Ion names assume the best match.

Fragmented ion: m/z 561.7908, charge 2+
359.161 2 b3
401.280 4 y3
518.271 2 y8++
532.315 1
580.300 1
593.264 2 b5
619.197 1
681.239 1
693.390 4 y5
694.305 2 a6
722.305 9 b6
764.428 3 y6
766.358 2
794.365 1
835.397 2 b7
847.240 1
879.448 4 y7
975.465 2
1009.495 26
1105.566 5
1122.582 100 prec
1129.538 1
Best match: SRDAYEIRL (near certain, 99%)
Chemical formula: C48H79N15O16; Error: -14.1 ppm; Intensity explained: 76%; Taxon: Homo sapiens; Observed mass: 1121.567 Da

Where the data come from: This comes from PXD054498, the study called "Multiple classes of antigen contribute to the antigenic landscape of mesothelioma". The sample is from Homo sapiens. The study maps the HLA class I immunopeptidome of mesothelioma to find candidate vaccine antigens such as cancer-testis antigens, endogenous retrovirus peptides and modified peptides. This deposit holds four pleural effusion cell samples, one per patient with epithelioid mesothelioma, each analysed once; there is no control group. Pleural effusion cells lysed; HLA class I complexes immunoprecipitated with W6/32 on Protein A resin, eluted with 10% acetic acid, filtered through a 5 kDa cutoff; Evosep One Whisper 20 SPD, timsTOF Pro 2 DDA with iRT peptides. Recorded for this sample: material: pleural effusion cells; clinical group: epithelioid malignant pleural mesothelioma; extract: HLA class I peptides (W6/32 immunoprecipitation). Prep note: protease digestion skipped. Data were collected on Bruker Daltonics timsTOF series.